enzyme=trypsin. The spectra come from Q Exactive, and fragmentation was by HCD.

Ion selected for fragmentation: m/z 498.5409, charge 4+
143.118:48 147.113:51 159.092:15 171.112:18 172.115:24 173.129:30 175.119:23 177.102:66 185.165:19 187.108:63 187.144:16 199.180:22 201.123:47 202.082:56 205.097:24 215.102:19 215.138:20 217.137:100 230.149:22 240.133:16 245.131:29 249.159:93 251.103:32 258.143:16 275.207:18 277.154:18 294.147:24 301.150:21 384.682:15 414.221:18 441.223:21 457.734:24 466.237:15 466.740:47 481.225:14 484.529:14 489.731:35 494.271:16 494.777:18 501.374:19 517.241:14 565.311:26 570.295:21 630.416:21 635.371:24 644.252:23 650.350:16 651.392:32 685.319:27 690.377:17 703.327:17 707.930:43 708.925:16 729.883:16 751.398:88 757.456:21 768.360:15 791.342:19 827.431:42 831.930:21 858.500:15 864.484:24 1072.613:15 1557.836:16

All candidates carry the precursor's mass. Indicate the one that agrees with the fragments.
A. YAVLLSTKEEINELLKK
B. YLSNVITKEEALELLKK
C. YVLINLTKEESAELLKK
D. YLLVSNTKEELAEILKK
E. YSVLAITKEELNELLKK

Answer: B
A count of matched b and y ions gives 4 for A, 10 for B, 4 for C, 8 for D and 5 for E.

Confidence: high
Assignments: 147.11 (y1) | 249.16 (a2) | 275.21 (y2) | 277.15 (b2) | 501.37 (y4) | 630.42 (y5) | 651.39 (y11++) | 690.38 (b6) | 707.93 (y12++) | 757.46 (y13++) | 1072.61 (y9)